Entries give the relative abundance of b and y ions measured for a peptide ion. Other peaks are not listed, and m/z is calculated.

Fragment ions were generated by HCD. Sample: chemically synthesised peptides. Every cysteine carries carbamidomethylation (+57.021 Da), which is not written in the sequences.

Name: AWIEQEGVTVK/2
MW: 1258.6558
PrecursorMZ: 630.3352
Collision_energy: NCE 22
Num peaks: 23
147.1128 6 y1
246.1812 3 y2
258.1237 100 b2
347.2289 15 y3
371.2078 20 b3
380.7136 1 y7++
445.2349 1 y8++
446.2973 2 y4
500.2504 7 b4
501.7769 19 y9++
503.3188 10 y5
594.8166 9 y10++
628.3090 3 b5
632.3614 11 y6
757.3515 3 b6
760.4199 18 y7
814.3730 1 b7
889.4625 48 y8
913.4414 4 b8
1002.5466 59 y9
1014.4891 1 b9
1113.5575 1 b10
1188.6259 1 y10

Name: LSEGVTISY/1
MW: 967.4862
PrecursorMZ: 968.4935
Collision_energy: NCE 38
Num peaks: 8
182.0812 28 y1
201.1234 100 b2
269.1132 59 y2
330.1660 11 b3
382.1973 1 y3
387.1874 57 b4
486.2558 6 b5
587.3035 7 b6

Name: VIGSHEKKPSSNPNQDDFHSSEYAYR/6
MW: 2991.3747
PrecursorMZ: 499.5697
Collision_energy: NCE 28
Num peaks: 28
169.5948 1 y2++
175.1190 17 y1
205.1133 7 y3++
213.1598 19 b2
270.1812 1 b3
286.6450 9 y4++
338.1823 85 y2
409.2194 100 y3
422.2263 15 b12+++
454.5772 4 b13+++
492.5916 11 b14+++
494.2722 3 b5
506.7278 10 y8++
535.2778 2 b15+++
572.2827 27 y4
576.9131 3 y14+++
580.2620 9 y9++
632.8359 53 b12++
637.7755 14 y10++
681.3622 2 b13++
695.2889 21 y11++
701.3253 5 y5
706.6715 2 b19+++
738.3837 7 b14++
759.3182 8 y12++
788.3574 6 y6
807.7070 11 b22+++
875.3893 11 y7

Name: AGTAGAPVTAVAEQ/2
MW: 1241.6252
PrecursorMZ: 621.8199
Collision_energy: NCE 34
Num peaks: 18
129.0659 4 b2
147.0764 100 y1
230.1135 9 b3
276.1190 12 y2
301.1506 5 b4
347.1561 12 y3
358.1721 6 b5
429.2092 10 b6
446.2245 4 y4
517.2617 1 y5
526.2620 2 b7
618.3093 1 y6
625.3304 4 b8
726.3781 3 b9
797.4152 7 b10
814.4305 4 y8
896.4836 3 b11
967.5208 1 b12